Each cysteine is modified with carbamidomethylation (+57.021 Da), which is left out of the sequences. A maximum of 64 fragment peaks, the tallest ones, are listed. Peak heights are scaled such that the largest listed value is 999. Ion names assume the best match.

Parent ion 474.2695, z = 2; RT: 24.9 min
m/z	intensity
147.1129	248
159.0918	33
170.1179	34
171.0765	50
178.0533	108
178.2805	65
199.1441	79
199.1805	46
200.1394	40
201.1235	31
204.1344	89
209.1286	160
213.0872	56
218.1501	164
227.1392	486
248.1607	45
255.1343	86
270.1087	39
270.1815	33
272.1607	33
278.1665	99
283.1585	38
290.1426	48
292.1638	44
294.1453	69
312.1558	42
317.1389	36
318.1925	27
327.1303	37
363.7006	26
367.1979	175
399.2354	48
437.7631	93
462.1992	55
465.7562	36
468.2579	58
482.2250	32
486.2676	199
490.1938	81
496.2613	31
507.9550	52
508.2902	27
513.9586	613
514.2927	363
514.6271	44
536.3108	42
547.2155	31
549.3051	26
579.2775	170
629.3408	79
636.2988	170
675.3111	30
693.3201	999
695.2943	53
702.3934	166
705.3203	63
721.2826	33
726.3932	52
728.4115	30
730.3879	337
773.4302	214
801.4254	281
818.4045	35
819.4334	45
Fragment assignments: 147.1129 y1 | 218.1501 y2 | 549.3051 y5 | 399.2354 b3 | 486.2676 b4 | 292.1638 b5^2 | 730.3879 b6 | 801.4254 b7 | 200.1394 y2-H2O | 201.1235 y2-NH3 | 468.2579 b4-H2O | 283.1585 b5-H2O^2 | 702.3934 a6 | 773.4302 a7 | 465.7562 precursor-NH3^2
Proposed peptide: RIESPFAK - high
PTMs: none | Formula: C43H70N12O12 | Calculated mass: 946.5236 Da | Error: +0.9 ppm | Intensity explained: 27% | Bond coverage: 5 of 7 | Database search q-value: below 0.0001 | Neutral mass: 946.524 Da

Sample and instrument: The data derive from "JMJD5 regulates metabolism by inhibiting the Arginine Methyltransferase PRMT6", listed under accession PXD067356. Species in the dataset: Homo sapiens and Mus musculus. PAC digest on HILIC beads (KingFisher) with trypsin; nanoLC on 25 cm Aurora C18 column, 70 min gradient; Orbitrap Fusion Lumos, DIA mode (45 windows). The sample: genotype: JMJD5 catalytically dead mutant. Protease for the digest: trypsin. Which instrument and fragmentation? Orbitrap Fusion Lumos and HCD.